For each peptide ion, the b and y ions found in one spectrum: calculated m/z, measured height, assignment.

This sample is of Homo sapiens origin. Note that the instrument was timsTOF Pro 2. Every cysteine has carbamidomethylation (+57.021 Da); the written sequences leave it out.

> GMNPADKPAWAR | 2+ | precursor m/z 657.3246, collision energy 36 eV
471.202 : 62 (b5)
503.272 : 42 (y4)
600.325 : 72 (y5)
728.420 : 100 (y6)
811.377 : 92 (b8)
843.447 : 49 (y7)
914.484 : 48 (y8)
1011.537 : 48 (y9)
1125.580 : 58 (y10)

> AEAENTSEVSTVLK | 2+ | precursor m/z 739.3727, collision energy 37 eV
201.087 : 96 (b2)
272.124 : 70 (b3)
401.167 : 87 (b4)
515.210 : 71 (b5)
547.345 : 63 (y5)
616.257 : 91 (b6)
646.413 : 40 (y6)
775.456 : 64 (y7)
832.332 : 43 (b8)
862.488 : 100 (y8)
931.400 : 66 (b9)
963.536 : 38 (y9)
1077.579 : 80 (y10)
1206.621 : 16 (y11)
1277.658 : 40 (y12)

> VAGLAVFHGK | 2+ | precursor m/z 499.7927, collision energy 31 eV
341.193 : 54 (y3)
341.218 : 93 (b4)
412.255 : 77 (b5)
488.262 : 42 (y4)
587.330 : 53 (y5)
658.367 : 93 (y6)
658.392 : 86 (b7)
771.451 : 100 (y7)
828.473 : 43 (y8)
899.510 : 19 (y9)

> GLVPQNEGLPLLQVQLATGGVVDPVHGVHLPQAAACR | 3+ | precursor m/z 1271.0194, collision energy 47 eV
270.181 : 72 (b3)
738.378 : 54 (b7)
756.896 : 54 (y14^2)
773.372 : 100 (y7)
795.400 : 22 (b8)
814.410 : 31 (y15^2)
886.456 : 37 (y8)
908.484 : 92 (b9)
970.500 : 87 (y19^2)
1021.023 : 38 (y20^2)
1023.515 : 45 (y9)
1056.542 : 29 (y21^2)
1177.113 : 62 (y23^2)
1179.605 : 34 (y11)
1226.648 : 59 (y24^2)
1290.677 : 17 (y25^2)
1452.287 : 46 (y28^2)
1512.785 : 27 (y14)
1537.340 : 23 (y30^2)

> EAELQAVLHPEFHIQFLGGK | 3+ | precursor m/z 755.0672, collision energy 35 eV
201.087 : 21 (b2)
261.156 : 31 (y3)
330.130 : 28 (b3)
374.240 : 23 (y4)
443.214 : 23 (b4)
450.259 : 26 (y8^2)
521.308 : 39 (y5)
523.793 : 35 (y9^2)
571.272 : 13 (b5)
636.840 : 88 (y11^2)
642.309 : 22 (b6)
649.367 : 64 (y6)
705.370 : 67 (y12^2)
741.378 : 11 (b7)
761.912 : 63 (y13^2)
762.451 : 22 (y7)
807.917 : 33 (b14^2)
811.446 : 40 (y14^2)
846.965 : 100 (y15^2)
854.462 : 11 (b8)
871.947 : 26 (b15^2)
899.510 : 44 (y8)
910.994 : 23 (y16^2)
967.536 : 35 (y17^2)
991.521 : 17 (b9)
1032.057 : 43 (y18^2)
1046.578 : 18 (y9)
1067.576 : 26 (y19^2)
1175.621 : 22 (y10)
1217.616 : 9 (b11)
1272.674 : 19 (y11)
1409.732 : 16 (y12)

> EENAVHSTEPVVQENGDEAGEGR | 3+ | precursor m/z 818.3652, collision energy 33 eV
418.204 : 43 (y4)
517.213 : 57 (y10^2)
547.741 : 60 (b10^2)
581.242 : 100 (y11^2)
597.275 : 44 (b11^2)
630.776 : 55 (y12^2)
646.810 : 48 (b12^2)
710.839 : 56 (b13^2)
728.837 : 69 (y14^2)
733.311 : 69 (y7)
767.332 : 39 (b7)
775.360 : 47 (b14^2)
790.333 : 62 (y8)
868.380 : 46 (b8)
904.375 : 12 (y9)
997.422 : 46 (b9)
1033.418 : 36 (y10)
1046.956 : 66 (b20^2)
1161.477 : 25 (y11)
1193.543 : 40 (b11)
1292.612 : 32 (b12)

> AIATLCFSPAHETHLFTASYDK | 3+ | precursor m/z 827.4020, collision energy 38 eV
357.213 : 25 (b4)
425.203 : 28 (y3)
512.235 : 28 (y4)
583.272 : 47 (y5)
591.793 : 68 (y10^2)
630.328 : 35 (b6)
760.362 : 49 (y13^2)
808.889 : 46 (y14^2)
825.409 : 26 (b15^2)
831.388 : 22 (y7)
852.405 : 42 (y15^2)
925.939 : 29 (y16^2)
944.472 : 28 (y8)
1005.954 : 100 (y17^2)
1062.496 : 69 (y18^2)
1081.531 : 27 (y9)
1113.020 : 40 (y19^2)
1148.539 : 36 (y20^2)
1182.579 : 13 (y10)
1311.622 : 27 (y11)

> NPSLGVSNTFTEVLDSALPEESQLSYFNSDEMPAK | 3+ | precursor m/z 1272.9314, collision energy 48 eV
212.103 : 50 (b2)
315.203 : 55 (y3)
412.219 : 81 (b4)
575.286 : 64 (y5)
690.313 : 48 (y6)
701.321 : 57 (y12^2)
777.345 : 100 (y7)
873.388 : 42 (y15^2)
891.388 : 55 (y8)
986.436 : 43 (y17^2)
1017.500 : 25 (b10)
1038.456 : 32 (y9)
1118.548 : 32 (b11)
1201.519 : 32 (y10)
1285.602 : 48 (y23^2)
1288.551 : 47 (y11)
1346.659 : 34 (b13)

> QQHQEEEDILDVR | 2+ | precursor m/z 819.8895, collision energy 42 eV
257.124 : 4 (b2)
274.187 : 100 (y2)
389.214 : 32 (y3)
394.183 : 51 (b3)
502.298 : 50 (y4)
522.242 : 62 (b4)
615.382 : 48 (y5)
651.285 : 33 (b5)
730.409 : 12 (y6)
859.452 : 12 (y7)
988.495 : 74 (y8)
1024.397 : 21 (b8)
1117.537 : 53 (y9)
1137.481 : 26 (b9)
1245.596 : 39 (y10)
1250.565 : 36 (b10)
1382.655 : 18 (y11)